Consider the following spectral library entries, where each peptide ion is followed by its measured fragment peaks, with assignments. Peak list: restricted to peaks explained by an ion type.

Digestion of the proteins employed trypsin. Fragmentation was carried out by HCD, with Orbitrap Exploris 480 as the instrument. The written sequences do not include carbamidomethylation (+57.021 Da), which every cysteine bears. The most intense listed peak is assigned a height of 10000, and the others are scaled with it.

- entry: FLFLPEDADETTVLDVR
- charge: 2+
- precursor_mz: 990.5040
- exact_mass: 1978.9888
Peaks
m/z 120.08 intensiteit 4478 "imm. F",
m/z 175.12 intensiteit 842 "y1",
m/z 183.15 intensiteit 293 "int LP-CO",
m/z 199.11 intensiteit 574 "int PE-CO",
m/z 201.12 intensiteit 328 "int TV",
m/z 211.14 intensiteit 317 "int LP",
m/z 227.10 intensiteit 680 "int PE",
m/z 233.16 intensiteit 3718 "a2",
m/z 261.16 intensiteit 9194 "b2",
m/z 274.19 intensiteit 5024 "y2",
m/z 342.13 intensiteit 567 "int PED",
m/z 389.21 intensiteit 342 "y3",
m/z 408.23 intensiteit 4207 "b3",
m/z 502.30 intensiteit 443 "y4",
m/z 521.30 intensiteit 201 "b4",
m/z 528.19 intensiteit 474 "int PEDAD",
m/z 601.36 intensiteit 254 "y5",
m/z 702.41 intensiteit 339 "y6",
m/z 721.34 intensiteit 219 "y13-H2O^2+",
m/z 730.35 intensiteit 1379 "y13^2+",
m/z 786.88 intensiteit 222 "y14^2+",
m/z 803.46 intensiteit 754 "y7",
m/z 932.50 intensiteit 1181 "y8",
m/z 1047.53 intensiteit 818 "y9",
m/z 1118.56 intensiteit 1333 "y10",
m/z 1215.56 intensiteit 219 "y11-H2O",
m/z 1233.59 intensiteit 1370 "y11",
m/z 1362.64 intensiteit 696 "y12",
m/z 1441.66 intensiteit 365 "y13-H2O",
m/z 1459.68 intensiteit 10000 "y13",
m/z 1572.78 intensiteit 633 "y14",
m/z 1573.76 intensiteit 555 "b14-H2O",
m/z 1719.81 intensiteit 355 "y15"
END
Confidence: 0.99

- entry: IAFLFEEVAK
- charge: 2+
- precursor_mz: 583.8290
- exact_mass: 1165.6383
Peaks
m/z 120.08 intensiteit 10000 "imm. F",
m/z 129.10 intensiteit 3215 "y1-H2O",
m/z 130.09 intensiteit 676 "y1-NH3",
m/z 147.11 intensiteit 1445 "y1",
m/z 157.13 intensiteit 2571 "a2",
m/z 185.13 intensiteit 2791 "b2",
m/z 200.14 intensiteit 616 "y2-H2O",
m/z 201.12 intensiteit 1224 "y2-NH3",
m/z 218.15 intensiteit 725 "y2",
m/z 332.20 intensiteit 894 "b3",
m/z 406.16 intensiteit 853 "int FEE",
m/z 575.29 intensiteit 678 "y5",
m/z 722.36 intensiteit 2090 "y6",
m/z 835.45 intensiteit 956 "y7",
m/z 982.51 intensiteit 1144 "y8",
m/z 1053.55 intensiteit 1075 "y9"
END
Confidence: 0.99

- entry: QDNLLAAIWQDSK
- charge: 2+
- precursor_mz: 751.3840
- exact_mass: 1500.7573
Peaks
m/z 129.10 intensiteit 10000 "y1-H2O",
m/z 130.09 intensiteit 2841 "y1-NH3",
m/z 147.11 intensiteit 4675 "y1",
m/z 159.09 intensiteit 3521 "imm. W",
m/z 216.10 intensiteit 1437 "a2",
m/z 244.09 intensiteit 3244 "b2",
m/z 341.10 intensiteit 3381 "b3-NH3",
m/z 358.13 intensiteit 1949 "b3",
m/z 454.19 intensiteit 2578 "b4-NH3",
m/z 477.23 intensiteit 1508 "y4",
m/z 663.31 intensiteit 2238 "y5",
m/z 742.37 intensiteit 1475 "parent-H2O^2+",
m/z 776.38 intensiteit 2583 "y6",
m/z 847.42 intensiteit 2734 "y7",
m/z 918.47 intensiteit 4327 "y8",
m/z 1031.53 intensiteit 2793 "y9"
END
Confidence: 0.99

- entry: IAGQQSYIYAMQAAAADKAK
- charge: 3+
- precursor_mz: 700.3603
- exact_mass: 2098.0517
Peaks
m/z 129.06 intensiteit 1157 "int AG",
m/z 129.10 intensiteit 5938 "y1-H2O",
m/z 130.08 intensiteit 822 "y1-NH3",
m/z 136.07 intensiteit 10000 "imm. Y",
m/z 147.11 intensiteit 2179 "y1",
m/z 157.13 intensiteit 3777 "a2",
m/z 185.13 intensiteit 3423 "b2",
m/z 186.09 intensiteit 1663 "int GQ",
m/z 201.12 intensiteit 2517 "y2-NH3",
m/z 214.12 intensiteit 955 "int AAA",
m/z 216.10 intensiteit 2018 "int QS",
m/z 218.15 intensiteit 997 "y2",
m/z 244.13 intensiteit 798 "int DK",
m/z 257.12 intensiteit 1349 "int QQ",
m/z 260.10 intensiteit 929 "int MQ",
m/z 346.24 intensiteit 1444 "y3",
m/z 532.31 intensiteit 1248 "y5",
m/z 603.35 intensiteit 2053 "y6",
m/z 674.38 intensiteit 3545 "y7",
m/z 745.41 intensiteit 4355 "y8",
m/z 748.35 intensiteit 1580 "b7",
m/z 856.44 intensiteit 1946 "y9-NH3",
m/z 861.44 intensiteit 1456 "b8",
m/z 865.44 intensiteit 1139 "y16^2+",
m/z 873.47 intensiteit 2396 "y9",
m/z 1004.51 intensiteit 2336 "y10",
m/z 1007.47 intensiteit 848 "b9-NH3",
m/z 1075.55 intensiteit 2683 "y11",
m/z 1238.61 intensiteit 3684 "y12",
m/z 1351.70 intensiteit 1082 "y13"
END
Confidence: 0.99